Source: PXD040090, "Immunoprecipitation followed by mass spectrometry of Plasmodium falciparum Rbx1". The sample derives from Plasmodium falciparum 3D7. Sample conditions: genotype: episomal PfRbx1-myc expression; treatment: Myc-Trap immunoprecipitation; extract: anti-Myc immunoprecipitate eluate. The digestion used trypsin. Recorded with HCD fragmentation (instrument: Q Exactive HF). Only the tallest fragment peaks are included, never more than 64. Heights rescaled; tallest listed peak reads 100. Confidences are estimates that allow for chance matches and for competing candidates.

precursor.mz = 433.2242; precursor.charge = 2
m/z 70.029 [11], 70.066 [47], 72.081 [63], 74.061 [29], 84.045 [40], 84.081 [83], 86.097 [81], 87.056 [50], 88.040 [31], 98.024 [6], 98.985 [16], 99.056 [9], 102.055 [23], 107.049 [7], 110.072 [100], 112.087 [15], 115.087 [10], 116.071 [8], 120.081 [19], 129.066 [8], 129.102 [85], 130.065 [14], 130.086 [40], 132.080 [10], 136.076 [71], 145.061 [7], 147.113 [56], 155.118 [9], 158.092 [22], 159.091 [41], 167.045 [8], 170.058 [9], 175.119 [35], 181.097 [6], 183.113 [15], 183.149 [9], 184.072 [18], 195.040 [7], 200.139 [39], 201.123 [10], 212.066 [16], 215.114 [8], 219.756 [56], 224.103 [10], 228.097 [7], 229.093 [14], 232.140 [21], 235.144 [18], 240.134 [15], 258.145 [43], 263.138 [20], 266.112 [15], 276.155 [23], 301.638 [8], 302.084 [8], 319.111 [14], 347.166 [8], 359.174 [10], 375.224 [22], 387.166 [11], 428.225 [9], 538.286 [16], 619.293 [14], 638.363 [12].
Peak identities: 147.11 -> y1 +K, 276.16 -> y2 +E, 375.22 -> y3 +V, 538.29 -> y4 +Y, 229.09 -> b2 +NN, 129.10 -> y1-H2O, 130.09 -> y1-NH3, 258.15 -> y2-H2O, 212.07 -> b2-NH3, 87.06 -> a1, 72.08 -> V immonium, 84.05 -> E-H2O immonium, 84.08 -> K-NH3 immonium, 102.06 -> E immonium, 136.08 -> Y immonium
Peptide matches:
1. NNVYVEK [confident, 99%]
Mods: none
Chemical formula: C38H60N10O13
Explained intensity: 41%
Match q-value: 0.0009
Protein's organism: Plasmodium falciparum
Precursor neutral mass: 864.434 Da